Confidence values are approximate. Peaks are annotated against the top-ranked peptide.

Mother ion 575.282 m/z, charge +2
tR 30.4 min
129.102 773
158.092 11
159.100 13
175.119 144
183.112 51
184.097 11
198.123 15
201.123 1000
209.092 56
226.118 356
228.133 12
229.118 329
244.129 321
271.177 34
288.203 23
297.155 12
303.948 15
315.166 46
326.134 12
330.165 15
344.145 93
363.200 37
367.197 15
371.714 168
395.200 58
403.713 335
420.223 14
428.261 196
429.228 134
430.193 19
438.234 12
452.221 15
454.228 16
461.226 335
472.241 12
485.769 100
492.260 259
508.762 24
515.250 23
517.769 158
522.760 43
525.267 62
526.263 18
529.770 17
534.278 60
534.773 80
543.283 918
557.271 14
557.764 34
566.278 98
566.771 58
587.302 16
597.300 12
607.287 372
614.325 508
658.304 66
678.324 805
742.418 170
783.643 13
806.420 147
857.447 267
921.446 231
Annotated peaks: [(175.12, "y1 +R"), (288.20, "y2 +I"), (492.26, "y4 +GM(ox)"), (607.29, "y5 +D"), (678.32, "y6 +A"), (806.42, "y7 +K"), (403.71, "y7^2"), (921.45, "y8 +D"), (461.23, "y8^2"), (517.77, "y9^2 +L"), (229.12, "b2 +DL"), (344.15, "b3 +D"), (472.24, "b4 +K"), (658.30, "b6 +AD"), (158.09, "y1-17"), (271.18, "y2-17"), (428.26, "y4-64"), (614.33, "y6-64"), (742.42, "y7-64"), (371.71, "y7-64^2"), (395.20, "y7-17^2"), (857.45, "y8-64"), (429.23, "y8-64^2"), (452.22, "y8-18^2"), (485.77, "y9-64^2"), (508.76, "y9-18^2"), (326.13, "b3-18"), (454.23, "b4-18"), (525.27, "b5-18"), (201.12, "a2"), (543.28, "prec-64^2"), (566.28, "prec-18^2"), (566.77, "prec-17^2"), (244.13, "internal-DK"), (315.17, "internal-DKA"), (430.19, "internal-DKAD")]
What it could be:
1. DLDKADGM(ox)IR [0.99]
Modified residues: oxidation on M8 | Intensity explained: 81% | Bonds covered: 8 of 9 | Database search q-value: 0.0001 | Protein's organism: Mus musculus | Precursor neutral mass: 1148.549 Da | Residues the ladder does not order: G7-M8

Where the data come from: Sample source (organism): Mus musculus. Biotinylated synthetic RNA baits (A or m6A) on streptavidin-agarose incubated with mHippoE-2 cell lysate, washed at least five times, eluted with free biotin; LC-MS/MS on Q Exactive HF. Conditions of this sample: strain: mHippoE-2; material: hippocampal cell line lysate; extract: RNA pulldown, streptavidin-agarose, biotin elution. The sample was digested using trypsin. Note that the instrument was Q Exactive HF.